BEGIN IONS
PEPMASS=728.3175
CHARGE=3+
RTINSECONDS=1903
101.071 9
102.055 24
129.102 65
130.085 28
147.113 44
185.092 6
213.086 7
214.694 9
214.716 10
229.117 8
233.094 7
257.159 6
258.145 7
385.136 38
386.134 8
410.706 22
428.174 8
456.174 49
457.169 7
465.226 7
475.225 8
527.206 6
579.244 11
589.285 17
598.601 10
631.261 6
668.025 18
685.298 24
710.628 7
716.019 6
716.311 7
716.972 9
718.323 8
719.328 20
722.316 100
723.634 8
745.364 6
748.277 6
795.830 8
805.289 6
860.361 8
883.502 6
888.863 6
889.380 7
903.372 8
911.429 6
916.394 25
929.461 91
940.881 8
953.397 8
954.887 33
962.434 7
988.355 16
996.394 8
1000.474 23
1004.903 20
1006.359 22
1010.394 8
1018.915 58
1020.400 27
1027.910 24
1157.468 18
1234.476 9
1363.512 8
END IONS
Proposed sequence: EMESRDEEVEEARQSCQK
Certainty: good
Alternatives: n/a
Chemical formula: C84H139N27O37S2
Calculated mass: 2181.9267 Da
Precursor error: +1.8 ppm
Share of listed intensity explained: 50%
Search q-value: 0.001
Source protein: Unconventional myosin-XVIIIa (Myo18a, Q9JMH9)
Residues: 1585-1602
Residues whose order the peaks leave open: M2-E3, S4-D6, V9-E10, A12-R13, Q14-S15
Matched peaks: 722.316 -> prec-H2O+++ | 129.102 -> y_1-H2O | 1018.915 -> b_17++ | 147.113 -> y_1 | 954.887 -> b_16++ | 130.085 -> y_1-NH3 | 102.055 -> a_1 | 685.298 -> y_17+++ | 410.706 -> y_7++ | 1006.359 -> b_8 | 589.285 -> y_10++ | 988.355 -> b_8-H2O | 598.601 -> y_15+++ | 1234.476 -> b_10 | 101.071 -> immonium Q | 475.225 -> y_8++ | 795.830 -> b_13++ | 953.397 -> y_16-NH3++ | 903.372 -> b_15++ | 718.323 -> y_12++ | 1363.512 -> b_11 | 1010.394 -> b_17-NH3++ | 233.094 -> a_2 | 258.145 -> y_2-NH3 | 748.277 -> b_6 | 257.159 -> y_2-H2O

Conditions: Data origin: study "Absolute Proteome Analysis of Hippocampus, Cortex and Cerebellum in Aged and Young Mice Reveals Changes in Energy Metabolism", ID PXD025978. Sample: Mus musculus. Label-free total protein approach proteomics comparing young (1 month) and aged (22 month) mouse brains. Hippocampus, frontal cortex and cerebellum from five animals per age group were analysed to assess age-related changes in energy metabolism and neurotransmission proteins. Experimental condition: strain: C57BL/10J; extract: SDS lysate, MED FASP LysC and trypsin digest. Proteins were proteolysed with trypsin. Note that the data were acquired on Q Exactive HF with HCD fragmentation.